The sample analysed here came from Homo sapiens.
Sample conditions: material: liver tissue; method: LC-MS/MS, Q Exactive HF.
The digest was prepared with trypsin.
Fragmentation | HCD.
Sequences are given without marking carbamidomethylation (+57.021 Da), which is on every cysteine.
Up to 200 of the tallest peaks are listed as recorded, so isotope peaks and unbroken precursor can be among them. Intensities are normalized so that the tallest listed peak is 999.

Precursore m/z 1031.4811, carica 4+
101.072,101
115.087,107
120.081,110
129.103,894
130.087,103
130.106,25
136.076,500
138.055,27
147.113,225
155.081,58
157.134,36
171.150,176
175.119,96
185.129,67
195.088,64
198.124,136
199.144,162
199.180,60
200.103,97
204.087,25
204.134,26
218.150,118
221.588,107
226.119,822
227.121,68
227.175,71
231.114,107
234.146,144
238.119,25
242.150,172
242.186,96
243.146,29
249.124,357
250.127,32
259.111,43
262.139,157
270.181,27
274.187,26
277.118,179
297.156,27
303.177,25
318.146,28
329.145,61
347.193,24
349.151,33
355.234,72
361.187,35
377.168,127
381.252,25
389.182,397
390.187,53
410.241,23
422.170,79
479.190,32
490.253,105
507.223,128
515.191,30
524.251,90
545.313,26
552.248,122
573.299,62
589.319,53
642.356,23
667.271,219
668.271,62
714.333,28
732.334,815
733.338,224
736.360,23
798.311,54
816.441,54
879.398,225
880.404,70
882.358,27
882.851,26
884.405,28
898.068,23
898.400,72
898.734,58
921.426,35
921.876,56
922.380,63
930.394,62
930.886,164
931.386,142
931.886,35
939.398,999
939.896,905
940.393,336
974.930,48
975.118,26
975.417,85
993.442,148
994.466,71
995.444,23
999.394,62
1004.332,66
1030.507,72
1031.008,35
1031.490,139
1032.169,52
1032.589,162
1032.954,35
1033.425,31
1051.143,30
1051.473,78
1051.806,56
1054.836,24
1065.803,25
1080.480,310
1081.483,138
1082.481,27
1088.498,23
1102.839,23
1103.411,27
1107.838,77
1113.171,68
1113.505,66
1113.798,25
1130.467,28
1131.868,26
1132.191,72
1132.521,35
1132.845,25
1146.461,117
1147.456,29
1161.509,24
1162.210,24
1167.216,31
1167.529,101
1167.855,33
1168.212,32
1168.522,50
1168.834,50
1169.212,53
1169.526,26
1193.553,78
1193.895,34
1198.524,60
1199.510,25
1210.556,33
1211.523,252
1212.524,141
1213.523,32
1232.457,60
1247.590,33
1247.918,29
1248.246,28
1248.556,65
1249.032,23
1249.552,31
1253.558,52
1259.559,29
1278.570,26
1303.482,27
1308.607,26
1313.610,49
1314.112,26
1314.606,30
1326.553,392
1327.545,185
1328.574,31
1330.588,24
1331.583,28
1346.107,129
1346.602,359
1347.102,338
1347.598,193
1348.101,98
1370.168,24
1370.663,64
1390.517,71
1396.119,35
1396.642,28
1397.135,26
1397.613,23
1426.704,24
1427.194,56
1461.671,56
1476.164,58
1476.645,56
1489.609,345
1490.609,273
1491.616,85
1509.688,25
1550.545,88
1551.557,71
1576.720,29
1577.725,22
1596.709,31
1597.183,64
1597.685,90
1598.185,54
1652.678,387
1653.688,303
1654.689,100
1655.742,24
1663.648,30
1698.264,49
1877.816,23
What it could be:
1. [Carbamyl]-N[Deamidated]YIRTCTDIKPEWLVKIAPQYYDMSNFPQCEAK (30%)
2. [Carbamyl]-NYIR[Deamidated]TCTDIKPEWLVKIAPQYYDMSNFPQCEAK (30%)
3. [Carbamyl]-NYIRTCTDIKPEWLVKIAPQYYDMSNFPQCEAK isolated at M+1 (30%)
Protein's organism: Homo sapiens; Neutral mass: 4121.895 Da
Ions assigned for the leading candidate: 101.07 immonium Q, 120.08 immonium F, 129.10 y1-H2O, 130.09 y1-NH3, 130.11 y1-H2O isotope, 136.08 immonium Y, 147.11 y1, 218.15 y2, 297.16 int(APQ), 318.15 y5++, 347.19 y3, 349.15 int(SNF), 389.18 int(PQY), 390.19 int(PQY) isotope, 410.24 int(IAPQ), 507.22 y4, 515.19 int(PQCE), 552.25 int(PQYY), 667.27 int(PQYYD), 668.27 int(PQYYD) isotope, 714.33 y6-H2O, 732.33 y6, 733.34 y6 isotope, 798.31 int(PQYYDM), 879.40 y7, 880.40 y7 isotope, 882.36 y14-NH3++, 930.39 y15-H2O++, 930.89 y15-NH3++, 931.39 y15-NH3++ isotope, 931.89 y15-NH3++ 2nd isotope, 939.40 y15++, 939.90 y15++ isotope, 940.39 y15++ 2nd isotope, 993.44 y8, 1031.49 parent++++, 1080.48 y9, 1081.48 y9 isotope, 1082.48 y9 2nd isotope, 1211.52 y10, 1212.52 y10 isotope, 1213.52 y10 2nd isotope, 1326.55 y11, 1327.55 y11 isotope, 1489.61 y12, 1490.61 y12 isotope, 1491.62 y12 2nd isotope, 1652.68 y13, 1653.69 y13 isotope, 1654.69 y13 2nd isotope